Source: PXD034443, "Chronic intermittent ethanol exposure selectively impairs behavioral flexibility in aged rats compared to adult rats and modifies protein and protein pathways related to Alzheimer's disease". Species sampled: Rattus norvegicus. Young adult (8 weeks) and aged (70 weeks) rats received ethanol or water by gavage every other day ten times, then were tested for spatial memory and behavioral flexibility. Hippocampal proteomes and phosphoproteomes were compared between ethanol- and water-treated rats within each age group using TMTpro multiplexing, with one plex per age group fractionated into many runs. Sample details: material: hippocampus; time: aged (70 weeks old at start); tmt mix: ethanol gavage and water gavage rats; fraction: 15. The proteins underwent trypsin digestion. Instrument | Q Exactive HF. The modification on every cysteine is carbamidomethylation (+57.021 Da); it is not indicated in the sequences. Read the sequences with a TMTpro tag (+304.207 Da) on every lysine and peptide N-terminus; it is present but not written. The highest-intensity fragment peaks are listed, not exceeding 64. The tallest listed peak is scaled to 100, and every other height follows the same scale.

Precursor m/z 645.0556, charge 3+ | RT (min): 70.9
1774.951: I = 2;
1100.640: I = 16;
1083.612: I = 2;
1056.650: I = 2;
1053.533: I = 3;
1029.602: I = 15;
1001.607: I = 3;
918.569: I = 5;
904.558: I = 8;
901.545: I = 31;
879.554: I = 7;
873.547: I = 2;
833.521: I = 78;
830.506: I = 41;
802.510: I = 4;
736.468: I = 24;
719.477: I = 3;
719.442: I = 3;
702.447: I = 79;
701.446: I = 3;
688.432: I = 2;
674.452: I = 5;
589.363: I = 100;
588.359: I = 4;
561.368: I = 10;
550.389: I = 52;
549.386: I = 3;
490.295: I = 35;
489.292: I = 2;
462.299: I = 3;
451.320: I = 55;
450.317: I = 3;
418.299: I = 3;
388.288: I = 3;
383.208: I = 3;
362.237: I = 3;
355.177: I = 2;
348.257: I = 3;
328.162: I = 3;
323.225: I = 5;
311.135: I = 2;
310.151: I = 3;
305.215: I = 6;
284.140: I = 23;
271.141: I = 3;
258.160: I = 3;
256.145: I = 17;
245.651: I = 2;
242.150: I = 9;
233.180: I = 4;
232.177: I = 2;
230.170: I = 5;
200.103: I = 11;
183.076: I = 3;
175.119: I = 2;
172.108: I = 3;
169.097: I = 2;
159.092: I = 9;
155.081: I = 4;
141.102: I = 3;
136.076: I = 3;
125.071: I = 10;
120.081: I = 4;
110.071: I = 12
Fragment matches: 141.102 [int AP-CO]; 159.092 [immonium W]; 169.097 [int AP]; 172.108 [int QA-CO]; 200.103 [int QA]; 242.150 [int LQ]; 256.145 [int PW-CO]; 271.141 [int AQA]; 284.140 [int PW]; 305.215 [intact tag]; 328.162 [int QAQ]; 355.177 [int APW]; 362.237 [b1]; 383.208 [int PWV]; 451.320 [y1]; 462.299 [a2]; 490.295 [b2]; 550.389 [y2]; 561.368 [a3]; 589.363 [b3]; 674.452 [a4]; 702.447 [b4]; 719.442 [y3-NH3]; 736.468 [y3]; 802.510 [a5]; 830.506 [b5]; 833.521 [y4]; 873.547 [a6]; 901.545 [b6]; 904.558 [y5]; 1001.607 [a7]; 1029.602 [b7]; 1083.612 [b8-NH3]; 1100.640 [b8]
Call: GQVLQAQAPWVK, 0.99
PTMs: only the fixed ones
Calculated monoisotopic mass: 1932.1442 Da
Error: +0.4 ppm
Matched intensity: 86%
Protein: D-aspartate oxidase (Ddo, D3ZDM7)
Position in protein: 201-212
Protein's organism: Rattus norvegicus
Measured neutral mass: 1932.145 Da